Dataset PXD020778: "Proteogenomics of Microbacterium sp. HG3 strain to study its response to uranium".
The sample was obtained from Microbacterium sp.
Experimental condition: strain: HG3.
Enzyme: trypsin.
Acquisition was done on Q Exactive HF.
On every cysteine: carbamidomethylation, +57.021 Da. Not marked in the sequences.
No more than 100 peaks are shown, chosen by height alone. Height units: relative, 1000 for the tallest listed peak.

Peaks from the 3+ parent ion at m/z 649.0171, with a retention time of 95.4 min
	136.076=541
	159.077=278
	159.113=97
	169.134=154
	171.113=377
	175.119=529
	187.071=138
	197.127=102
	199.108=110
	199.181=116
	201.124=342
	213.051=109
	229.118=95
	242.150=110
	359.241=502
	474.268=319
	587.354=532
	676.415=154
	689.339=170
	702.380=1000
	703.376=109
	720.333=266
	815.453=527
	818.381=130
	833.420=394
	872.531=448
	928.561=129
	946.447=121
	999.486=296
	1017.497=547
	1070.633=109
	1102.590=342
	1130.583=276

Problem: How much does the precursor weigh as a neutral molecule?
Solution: 1944.029 Da, obtained as 3 × (m/z − 1.00728).

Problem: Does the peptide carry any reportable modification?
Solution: No, none.

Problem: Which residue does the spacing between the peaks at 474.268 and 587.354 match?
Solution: The interval measures 113.086 and matches leucine or isoleucine (L/I), residue mass 113.084.

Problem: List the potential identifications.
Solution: DAYVRDLPSIIDIDAIR
Estimated probability: 0.99
Not ruled out: none

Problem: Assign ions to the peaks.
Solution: 136.076 Y immonium; 159.077 a2; 175.119 y1; 187.071 b2; 201.124 internal SI; 229.118 internal DL; 359.241 y3; 474.268 y4; 587.354 y5; 702.380 y6; 720.333 b6; 815.453 y7; 833.420 b7; 928.561 y8; 999.486 b9-H2O; 1017.497 b9; 1102.590 a10; 1130.583 b10

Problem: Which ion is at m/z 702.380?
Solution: The ion y6 accounts for m/z 702.380: the last 6 residues (DIDAIR), charge 1+.

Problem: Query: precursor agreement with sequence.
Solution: Error in ppm: -1.1 (calculated m/z 649.0178).